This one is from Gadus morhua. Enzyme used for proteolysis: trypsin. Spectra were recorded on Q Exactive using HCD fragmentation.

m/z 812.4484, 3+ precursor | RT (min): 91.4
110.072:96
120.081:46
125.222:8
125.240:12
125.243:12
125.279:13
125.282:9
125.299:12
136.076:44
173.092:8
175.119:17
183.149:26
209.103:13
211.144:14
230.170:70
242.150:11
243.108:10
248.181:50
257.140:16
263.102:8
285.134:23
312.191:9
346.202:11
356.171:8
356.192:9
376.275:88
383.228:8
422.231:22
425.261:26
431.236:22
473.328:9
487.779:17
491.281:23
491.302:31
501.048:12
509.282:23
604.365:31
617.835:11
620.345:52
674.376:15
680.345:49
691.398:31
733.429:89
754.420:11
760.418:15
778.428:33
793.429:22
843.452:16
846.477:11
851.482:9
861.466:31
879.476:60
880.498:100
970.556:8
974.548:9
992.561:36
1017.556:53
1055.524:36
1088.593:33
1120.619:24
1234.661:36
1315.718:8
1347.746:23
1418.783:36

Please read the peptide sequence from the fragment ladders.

A neutral mass of 2434.323 Da follows from the precursor at m/z 812.4484 with charge 3+.

y series (read from the C-terminus; start 19.018, water plus a proton):
y1 376.275: +357.257 = K(+229.16)
y2 491.302: +115.027 = D
y3 620.345: +129.043 = E
y4 733.429: +113.084 = L/I
y5 880.498: +147.069 = F
y6 1017.556: +137.058 = H
y7 1088.593: +71.037 = A
y9 1315.718: +227.125 = possibly A + R, or L/I + N, or Q + V (order not shown)
The whole peptide (MH+) lies 1119.61 above the last y ion, matching a gap (residues unknown)

b ladder from the N-terminus, baseline proton = 1.007:
b 491.281: +490.274 = possibly F + N, after taking off the terminal +229.16 (order not shown)
b 604.365: +113.084 = L/I
b 691.398: +87.033 = S
b 778.428: +87.030 = S
b 879.476: +101.048 = T
b 992.561: +113.085 = L/I
b 1120.619: +128.058 = Q
b 1234.661: +114.042 = N
b 1347.746: +113.085 = L/I
b 1418.783: +71.037 = A

From these steps alone: <gap 490.274>LSSTLQNLAHFLEDK(tmt). Read L as L or I.

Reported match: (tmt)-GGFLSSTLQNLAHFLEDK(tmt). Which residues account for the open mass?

490.274 = (tmt)-GGF (calculated 490.274)
Its calculated mass is 2434.326 Da, and the precursor gives 2434.323.

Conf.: confident, 99%
What each peak is: 880.498 is y(5) | 110.072 is immonium H | 733.429 is y(4) | 376.275 is y(1) | 230.170 is intact tag | 879.476 is b(7) | 1017.556 is y(6) | 620.345 is y(3) | 120.081 is immonium F | 992.561 is b(8) | 1234.661 is b(10) | 1418.783 is b(12) | 778.428 is b(6) | 1088.593 is y(7) | 491.302 is y(2) | 604.365 is b(4) | 861.466 is b(7)-H2O | 691.398 is b(5) | 1120.619 is b(9) | 491.281 is b(3) | 1347.746 is b(11) | 509.282 is y(6)++ | 285.134 is int HF | 843.452 is b(14)-NH3++ | 257.140 is int HF-CO | 760.418 is b(6)-H2O | 209.103 is int AH | 242.150 is int LQ | 243.108 is int QN | 851.482 is a(7) | 356.192 is int LQN | 974.548 is b(8)-H2O | 1315.718 is y(9) | 356.171 is int AHF